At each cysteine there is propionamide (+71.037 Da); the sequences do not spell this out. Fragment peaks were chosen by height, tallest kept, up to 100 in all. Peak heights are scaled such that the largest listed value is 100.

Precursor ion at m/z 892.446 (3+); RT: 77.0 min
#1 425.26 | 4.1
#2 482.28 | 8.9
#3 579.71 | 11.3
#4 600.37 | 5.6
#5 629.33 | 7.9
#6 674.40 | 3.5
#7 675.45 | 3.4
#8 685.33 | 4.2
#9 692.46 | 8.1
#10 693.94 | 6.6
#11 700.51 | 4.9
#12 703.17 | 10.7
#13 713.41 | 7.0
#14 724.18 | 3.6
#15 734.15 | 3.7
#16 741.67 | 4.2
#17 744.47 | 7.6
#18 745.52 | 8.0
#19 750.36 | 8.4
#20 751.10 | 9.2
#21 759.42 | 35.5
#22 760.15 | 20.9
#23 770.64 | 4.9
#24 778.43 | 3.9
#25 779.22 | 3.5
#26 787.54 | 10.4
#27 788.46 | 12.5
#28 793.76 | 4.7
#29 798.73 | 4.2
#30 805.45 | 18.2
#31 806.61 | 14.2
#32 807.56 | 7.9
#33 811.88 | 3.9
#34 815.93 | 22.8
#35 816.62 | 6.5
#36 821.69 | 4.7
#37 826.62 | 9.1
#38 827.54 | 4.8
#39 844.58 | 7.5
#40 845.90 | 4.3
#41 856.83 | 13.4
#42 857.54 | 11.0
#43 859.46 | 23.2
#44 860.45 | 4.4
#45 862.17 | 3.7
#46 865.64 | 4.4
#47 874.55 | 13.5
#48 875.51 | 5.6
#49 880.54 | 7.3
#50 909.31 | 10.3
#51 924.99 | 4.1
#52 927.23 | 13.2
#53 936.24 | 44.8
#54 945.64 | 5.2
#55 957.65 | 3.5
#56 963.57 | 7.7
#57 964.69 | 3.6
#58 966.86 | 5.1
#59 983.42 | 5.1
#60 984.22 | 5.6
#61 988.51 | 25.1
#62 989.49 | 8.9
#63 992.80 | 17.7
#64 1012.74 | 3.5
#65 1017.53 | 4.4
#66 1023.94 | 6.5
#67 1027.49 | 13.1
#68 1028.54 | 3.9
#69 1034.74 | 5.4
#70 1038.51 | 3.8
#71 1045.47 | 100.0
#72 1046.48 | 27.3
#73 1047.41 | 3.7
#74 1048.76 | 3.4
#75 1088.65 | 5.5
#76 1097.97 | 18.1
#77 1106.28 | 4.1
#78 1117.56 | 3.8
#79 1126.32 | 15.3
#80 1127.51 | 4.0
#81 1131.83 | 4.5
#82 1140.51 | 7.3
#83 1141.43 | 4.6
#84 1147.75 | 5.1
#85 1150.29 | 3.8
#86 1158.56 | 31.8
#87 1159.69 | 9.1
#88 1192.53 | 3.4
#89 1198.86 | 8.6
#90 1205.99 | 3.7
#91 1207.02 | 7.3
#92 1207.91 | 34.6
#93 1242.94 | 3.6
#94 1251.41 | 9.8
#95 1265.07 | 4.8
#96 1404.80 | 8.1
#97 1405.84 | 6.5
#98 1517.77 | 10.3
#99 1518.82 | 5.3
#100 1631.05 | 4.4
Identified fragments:
y3 +YSR 425.26
y4 +G 482.28
y5 +F 629.33
y6 +D 744.47
y7 +D 859.46
y8 +E 988.51
y9 +G 1045.47
y10 +I 1158.56
y12 2+ +QI 700.51
y15 2+ +ALE 856.83
y17 2+ +GT 936.24
y18 2+ +I 992.80
y20 2+ +NL 1106.28
b6 692.46
b7 +I 805.45
b9 +GT 963.57
b10 +A 1034.74
b11 +L 1147.75
b13 +EQ 1404.80
b13 2+ 703.17
b14 +I 1517.77
b14 2+ 759.42
b15 +I 1631.05
b15 2+ 815.93
b17 2+ +GE 909.31
b21 2+ 1126.32
b22 2+ +Y 1207.91
b23 2+ +S 1251.41
y9-H2O 1027.49
y17-H2O 2+ 927.23
b6-H2O 674.40
b7-H2O 787.54
b7-NH3 788.46
b9-H2O 945.64
b10-NH3 1017.53
b14-H2O 2+ 750.36
b22-H2O 2+ 1198.86
y7 iso1 860.45
b9 iso1 964.69
y8 iso1 989.49
y9-H2O iso1 1028.54
y9 iso1 1046.48
y10 iso1 1159.69
b13 iso1 1405.84
b14 iso1 1518.82
Top candidate: YTLSNLIGTALEQIIGEDDFGYSR
Match confidence: firm, 99%
Alternatives: none found
Modifications: none; Molecular formula: C119H183N29O41; Calculated monoisotopic mass: 2674.3126 Da; Backbone bonds with an ion: 18 of 23; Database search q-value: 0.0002; Residues whose order the peaks leave open: Y1-S4, N5-L6, G8-T9

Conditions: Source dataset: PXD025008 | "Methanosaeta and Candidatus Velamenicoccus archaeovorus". Experimental condition: run type: fraction series; organism: Methanosaeta and Candidatus Velamenicoccus archaeovorus (enrichment culture); material: cells; medium: methanogenic medium with limonene as carbon source; extract: 10 000 S pellet (10kS cells); fraction: gel slice 04. Proteolytic enzyme: trypsin. Tandem mass spectra were obtained on LTQ Orbitrap Velos by means of CID fragmentation. MS2 resolution: low (0.5 m/z tolerance).